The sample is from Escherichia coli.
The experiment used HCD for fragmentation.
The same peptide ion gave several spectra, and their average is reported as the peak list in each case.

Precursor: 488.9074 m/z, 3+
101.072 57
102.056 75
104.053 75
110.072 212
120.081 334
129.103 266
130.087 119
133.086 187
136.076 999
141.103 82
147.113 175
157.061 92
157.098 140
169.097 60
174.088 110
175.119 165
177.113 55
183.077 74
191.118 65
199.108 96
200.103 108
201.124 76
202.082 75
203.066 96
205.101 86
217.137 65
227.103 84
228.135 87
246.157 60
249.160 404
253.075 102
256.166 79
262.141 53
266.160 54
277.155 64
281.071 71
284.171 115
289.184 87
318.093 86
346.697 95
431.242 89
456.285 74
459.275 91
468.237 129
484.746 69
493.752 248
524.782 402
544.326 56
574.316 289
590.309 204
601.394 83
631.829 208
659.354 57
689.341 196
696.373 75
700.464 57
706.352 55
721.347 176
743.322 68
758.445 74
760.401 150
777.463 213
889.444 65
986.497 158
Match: SN[Deamidated]DVIQDDVFRR
Est. probability: 99%
Molecular formula: C61H97N19O23
Calculated mass: 1463.7005 Da
Share of listed intensity explained: 25%
Bonds covered: 8 of 11
Source protein: D-lactate dehydrogenase (ldhA, P52643)
Taxon: Escherichia coli
Residues whose order the peaks leave open: Q6-D7, V9-R11
Identified fragments: 175.12 y1 +R; 289.18 y4 2+ +VFR; 346.70 y5 2+ +D; 468.24 y7 2+ +QD; 524.78 y8 2+ +I; 574.32 y9 2+ +V; 631.83 y10 2+ +D; 689.34 y11 2+ +N[Deamidated]; 203.07 b2 +SN[Deamidated]; 318.09 b3 +D; 101.07 imm(Q); 120.08 imm(F)